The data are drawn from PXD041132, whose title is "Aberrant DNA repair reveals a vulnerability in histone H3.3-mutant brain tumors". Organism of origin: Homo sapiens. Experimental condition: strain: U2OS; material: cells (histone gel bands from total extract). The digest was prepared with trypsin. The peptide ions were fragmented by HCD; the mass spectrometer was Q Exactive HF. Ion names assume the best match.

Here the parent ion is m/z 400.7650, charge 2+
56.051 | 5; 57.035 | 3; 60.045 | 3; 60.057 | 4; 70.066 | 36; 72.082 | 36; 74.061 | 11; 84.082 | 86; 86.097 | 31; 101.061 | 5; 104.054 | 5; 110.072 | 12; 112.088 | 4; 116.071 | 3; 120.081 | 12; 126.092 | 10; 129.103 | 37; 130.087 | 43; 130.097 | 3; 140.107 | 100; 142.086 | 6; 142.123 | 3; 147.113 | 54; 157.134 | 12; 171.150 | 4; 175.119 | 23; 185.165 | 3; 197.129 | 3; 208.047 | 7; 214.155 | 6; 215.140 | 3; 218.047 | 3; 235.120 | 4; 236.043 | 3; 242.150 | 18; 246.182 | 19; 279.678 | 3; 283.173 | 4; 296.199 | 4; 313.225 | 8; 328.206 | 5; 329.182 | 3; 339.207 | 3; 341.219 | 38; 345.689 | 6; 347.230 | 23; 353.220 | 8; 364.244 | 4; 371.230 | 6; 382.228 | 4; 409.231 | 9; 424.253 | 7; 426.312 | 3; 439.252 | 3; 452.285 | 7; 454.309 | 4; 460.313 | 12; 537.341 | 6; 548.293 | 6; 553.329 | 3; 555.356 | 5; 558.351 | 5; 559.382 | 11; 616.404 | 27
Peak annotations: 72.082 immonium V, 74.061 immonium T, 84.082 immonium K-NH3, 86.097 immonium L/I, 129.103 y1-H2O, 130.087 y1-NH3, 147.113 y1, 157.134 a1, 197.129 internal-IT-H2O, 214.155 a2, 215.140 internal-IT, 242.150 b2, 246.182 y2, 313.225 a3, 341.219 b3, 347.230 y3, 371.230 internal-GVIT, 460.313 y4, 537.341 b5-H2O, 555.356 b5, 559.382 y5, 616.404 y6
Peptide call: K[Propionyl]GVITVK
P(correct): 0.75
Alternative assignments: [Propionyl]-KGVITVK (0.10)
Source protein: 60 kDa heat shock protein, mitochondrial (HSPD1, P10809); Species: Homo sapiens